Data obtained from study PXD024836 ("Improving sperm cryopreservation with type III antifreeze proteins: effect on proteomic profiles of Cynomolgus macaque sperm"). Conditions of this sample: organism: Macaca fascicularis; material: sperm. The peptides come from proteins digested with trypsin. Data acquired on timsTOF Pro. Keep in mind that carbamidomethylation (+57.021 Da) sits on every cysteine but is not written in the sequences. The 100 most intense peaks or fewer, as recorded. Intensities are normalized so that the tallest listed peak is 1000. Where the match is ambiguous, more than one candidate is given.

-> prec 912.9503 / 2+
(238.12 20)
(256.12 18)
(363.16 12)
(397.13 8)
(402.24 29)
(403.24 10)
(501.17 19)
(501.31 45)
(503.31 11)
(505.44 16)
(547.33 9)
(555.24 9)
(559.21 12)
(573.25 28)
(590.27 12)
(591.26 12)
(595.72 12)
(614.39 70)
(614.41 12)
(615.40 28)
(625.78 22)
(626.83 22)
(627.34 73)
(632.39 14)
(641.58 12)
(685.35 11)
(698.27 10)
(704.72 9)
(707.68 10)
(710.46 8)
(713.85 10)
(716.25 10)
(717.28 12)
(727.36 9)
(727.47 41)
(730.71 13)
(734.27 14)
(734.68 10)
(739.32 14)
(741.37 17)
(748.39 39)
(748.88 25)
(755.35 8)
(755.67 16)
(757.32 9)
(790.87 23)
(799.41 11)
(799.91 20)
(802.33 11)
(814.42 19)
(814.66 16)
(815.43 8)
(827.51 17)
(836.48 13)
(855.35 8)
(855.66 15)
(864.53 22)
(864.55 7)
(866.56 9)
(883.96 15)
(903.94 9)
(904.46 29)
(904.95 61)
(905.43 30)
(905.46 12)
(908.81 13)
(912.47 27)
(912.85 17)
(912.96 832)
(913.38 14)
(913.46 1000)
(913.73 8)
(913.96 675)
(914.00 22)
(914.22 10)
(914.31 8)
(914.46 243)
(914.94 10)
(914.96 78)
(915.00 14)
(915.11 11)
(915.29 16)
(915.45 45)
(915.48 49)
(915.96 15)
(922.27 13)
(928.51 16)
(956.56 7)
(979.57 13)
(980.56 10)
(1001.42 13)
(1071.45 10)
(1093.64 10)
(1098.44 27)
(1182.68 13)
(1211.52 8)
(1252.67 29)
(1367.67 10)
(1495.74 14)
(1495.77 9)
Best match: DLTQDCLDHLLVNLR 0.90
Modified residues: only the fixed ones
Mass error: -18.6 ppm
Share of listed intensity explained: 64%
Bonds covered: 8 of 14
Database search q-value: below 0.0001
Precursor neutral mass: 1823.886 Da
Order not shown by the fragments: D1-T3, Q4-D5, C6-L7, N13-R15
Assignments: 402.24 y3; 501.31 y4; 614.41 y5; 727.47 y6; 864.55 y7; 979.57 y8; 1252.67 y10; 1495.77 y12; 748.39 y12^2; 573.25 b5; 1098.44 b9; 1211.52 b10; 710.46 y6-17; 555.24 b5-18; 716.25 b6-17; 903.94 parent-18^2; 904.46 parent-17^2; 912.96 parent^2; 403.24 y3 13C; 748.88 y12^2 13C; 913.46 parent^2 13C; 913.96 parent^2 13C2